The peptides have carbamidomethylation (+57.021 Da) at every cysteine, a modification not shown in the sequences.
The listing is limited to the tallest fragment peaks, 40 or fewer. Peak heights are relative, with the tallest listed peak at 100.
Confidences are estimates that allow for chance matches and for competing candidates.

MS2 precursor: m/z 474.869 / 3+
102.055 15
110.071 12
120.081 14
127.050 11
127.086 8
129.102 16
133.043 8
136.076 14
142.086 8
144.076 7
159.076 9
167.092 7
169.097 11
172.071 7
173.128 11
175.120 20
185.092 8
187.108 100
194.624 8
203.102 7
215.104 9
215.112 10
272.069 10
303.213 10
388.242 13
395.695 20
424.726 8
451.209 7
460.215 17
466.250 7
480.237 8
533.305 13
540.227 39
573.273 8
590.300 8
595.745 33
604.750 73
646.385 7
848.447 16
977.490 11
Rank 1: DVECEAESDGRR
Est. probability: 99%
Modifications: only the fixed ones; Elemental formula: C53H87N19O25S; Calculated mass: 1421.5841 Da; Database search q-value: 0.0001; Source protein: Methyltransferase domain-containing protein (TGGT1_213740, S7UPB0); Species: Toxoplasma gondii; Observed mass: 1421.585 Da; Stretches of unproven order: D1-V2, A6-E7, S8-D9, G10-R11
Matched peaks:
187.108 a2
604.750 y10++
540.227 y9++
595.745 y10-H2O++
175.120 y1
395.695 y7++
460.215 y8++
102.055 Imm-E
388.242 y3
215.104 b2
133.043 Imm-C(cam)
194.624 y3++
590.300 y5
573.273 y5-NH3
451.209 y8-H2O++

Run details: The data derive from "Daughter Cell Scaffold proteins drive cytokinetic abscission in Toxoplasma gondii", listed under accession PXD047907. Species: Toxoplasma gondii GT1. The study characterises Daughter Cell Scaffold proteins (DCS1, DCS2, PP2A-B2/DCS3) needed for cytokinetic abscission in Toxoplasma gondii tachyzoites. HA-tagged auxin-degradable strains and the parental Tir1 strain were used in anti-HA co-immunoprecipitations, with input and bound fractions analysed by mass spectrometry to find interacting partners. Experimental condition: material: tachyzoites. Proteolysis: trypsin. Which instrument? Q Exactive.